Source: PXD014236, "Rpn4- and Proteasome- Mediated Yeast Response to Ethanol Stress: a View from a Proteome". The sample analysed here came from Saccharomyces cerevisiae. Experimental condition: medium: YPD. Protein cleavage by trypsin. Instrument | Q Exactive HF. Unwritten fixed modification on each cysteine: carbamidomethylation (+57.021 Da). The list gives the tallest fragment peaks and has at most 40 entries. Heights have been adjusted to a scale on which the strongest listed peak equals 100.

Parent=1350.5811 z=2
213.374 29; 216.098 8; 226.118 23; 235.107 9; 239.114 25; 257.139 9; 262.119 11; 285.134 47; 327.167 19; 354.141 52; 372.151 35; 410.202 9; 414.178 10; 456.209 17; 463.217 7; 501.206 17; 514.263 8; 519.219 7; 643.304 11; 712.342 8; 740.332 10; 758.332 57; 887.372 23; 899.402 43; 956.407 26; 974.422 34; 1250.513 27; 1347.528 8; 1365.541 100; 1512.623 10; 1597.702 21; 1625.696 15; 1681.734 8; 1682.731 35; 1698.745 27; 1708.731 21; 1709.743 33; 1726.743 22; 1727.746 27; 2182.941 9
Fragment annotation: [(1365.541, "b11"), (758.332, "b6"), (354.141, "y3-H2O"), (285.134, "FH internal"), (372.151, "y3"), (1709.743, "b14-H2O isotope"), (1698.745, "a14"), (1250.513, "b10"), (1727.746, "b14 isotope"), (239.114, "HT internal"), (887.372, "b7"), (226.118, "PQ internal"), (1726.743, "b14"), (1597.702, "a13"), (1708.731, "b14-H2O"), (327.167, "TPQ internal"), (456.209, "PQTE internal"), (501.206, "y4-H2O"), (1625.696, "b13"), (643.304, "b5"), (740.332, "PQTEFH internal"), (1512.623, "b12"), (414.178, "EFH internal"), (257.139, "FH-CO internal"), (235.107, "SF internal"), (514.263, "b4"), (1347.528, "b11-H2O"), (519.219, "y4")]
Ranking:
* DRLEEDESFEDFLTPQTEFHTD: 75%
* DRLEEDEFSEDFLTPQTEFHTD: 25%
Measured neutral mass: 2699.148 Da